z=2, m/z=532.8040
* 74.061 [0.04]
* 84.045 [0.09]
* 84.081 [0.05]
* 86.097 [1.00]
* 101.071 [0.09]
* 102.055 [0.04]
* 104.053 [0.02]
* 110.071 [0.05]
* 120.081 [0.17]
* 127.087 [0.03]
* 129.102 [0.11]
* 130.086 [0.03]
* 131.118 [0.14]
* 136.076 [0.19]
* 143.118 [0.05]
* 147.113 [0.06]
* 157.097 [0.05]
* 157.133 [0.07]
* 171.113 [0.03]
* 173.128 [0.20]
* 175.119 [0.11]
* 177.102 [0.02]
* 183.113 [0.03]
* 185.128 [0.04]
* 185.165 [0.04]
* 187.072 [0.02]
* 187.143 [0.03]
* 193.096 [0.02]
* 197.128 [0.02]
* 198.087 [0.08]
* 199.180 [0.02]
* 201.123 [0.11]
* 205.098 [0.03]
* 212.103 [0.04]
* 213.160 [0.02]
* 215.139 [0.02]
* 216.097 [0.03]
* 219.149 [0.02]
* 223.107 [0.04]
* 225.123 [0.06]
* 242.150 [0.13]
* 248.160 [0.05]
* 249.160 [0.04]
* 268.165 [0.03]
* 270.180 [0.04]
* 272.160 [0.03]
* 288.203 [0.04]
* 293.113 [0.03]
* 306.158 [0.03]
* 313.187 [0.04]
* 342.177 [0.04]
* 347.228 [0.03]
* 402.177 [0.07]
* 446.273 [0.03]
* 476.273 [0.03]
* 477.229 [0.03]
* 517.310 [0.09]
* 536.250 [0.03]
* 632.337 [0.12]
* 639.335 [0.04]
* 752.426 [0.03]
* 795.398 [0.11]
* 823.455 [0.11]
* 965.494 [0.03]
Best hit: LQALYEVTK
Probability: 0.99
Modified residues: none
Formula: C49H81N11O15
Precursor mass error: +2.0 ppm
Share of listed intensity explained: 49%
Bond coverage: 7 of 8
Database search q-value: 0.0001
Neutral mass: 1063.593 Da
Explained peaks:
* 74.061 [0.04] <imm. T>
* 84.045 [0.09] <imm. E-H2O>
* 84.081 [0.05] <imm. K-NH3>
* 86.097 [1.00] <imm. L/I>
* 101.071 [0.09] <imm. Q>
* 102.055 [0.04] <imm. E>
* 104.053 [0.02] <n/a>
* 110.071 [0.05] <n/a>
* 120.081 [0.17] <n/a>
* 127.087 [0.03] <n/a>
* 129.102 [0.11] <y1-H2O>
* 130.086 [0.03] <y1-NH3>
* 131.118 [0.14] <n/a>
* 136.076 [0.19] <imm. Y>
* 143.118 [0.05] <n/a>
* 147.113 [0.06] <y1>
* 157.097 [0.05] <n/a>
* 157.133 [0.07] <n/a>
* 171.113 [0.03] <n/a>
* 173.128 [0.20] <n/a>
* 175.119 [0.11] <n/a>
* 177.102 [0.02] <n/a>
* 183.113 [0.03] <n/a>
* 185.128 [0.04] <n/a>
* 185.165 [0.04] <n/a>
* 187.072 [0.02] <n/a>
* 187.143 [0.03] <n/a>
* 193.096 [0.02] <n/a>
* 197.128 [0.02] <n/a>
* 198.087 [0.08] <n/a>
* 199.180 [0.02] <n/a>
* 201.123 [0.11] <n/a>
* 205.098 [0.03] <n/a>
* 212.103 [0.04] <n/a>
* 213.160 [0.02] <n/a>
* 215.139 [0.02] <n/a>
* 216.097 [0.03] <n/a>
* 219.149 [0.02] <n/a>
* 223.107 [0.04] <n/a>
* 225.123 [0.06] <b2-NH3>
* 242.150 [0.13] <b2>
* 248.160 [0.05] <y2>
* 249.160 [0.04] <n/a>
* 268.165 [0.03] <n/a>
* 270.180 [0.04] <n/a>
* 272.160 [0.03] <n/a>
* 288.203 [0.04] <n/a>
* 293.113 [0.03] <n/a>
* 306.158 [0.03] <n/a>
* 313.187 [0.04] <b3>
* 342.177 [0.04] <n/a>
* 347.228 [0.03] <y3>
* 402.177 [0.07] <n/a>
* 446.273 [0.03] <n/a>
* 476.273 [0.03] <y4>
* 477.229 [0.03] <n/a>
* 517.310 [0.09] <n/a>
* 536.250 [0.03] <n/a>
* 632.337 [0.12] <n/a>
* 639.335 [0.04] <y5>
* 752.426 [0.03] <y6>
* 795.398 [0.11] <n/a>
* 823.455 [0.11] <y7>
* 965.494 [0.03] <n/a>

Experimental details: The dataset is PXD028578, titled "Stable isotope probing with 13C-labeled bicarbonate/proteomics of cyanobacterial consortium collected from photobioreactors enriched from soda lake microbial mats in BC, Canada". Recorded for this sample: organism: cyanobacterial consortium (Candidatus Phormidium alkaliphilum with heterotrophic bacteria); material: cell pellet; treatment: 13C-bicarbonate (2% 13C); setting: stirred photobioreactor, 16:8 h light:dark. Proteins were subjected to digestion with trypsin. Spectra from Q Exactive, fragmentation method HCD.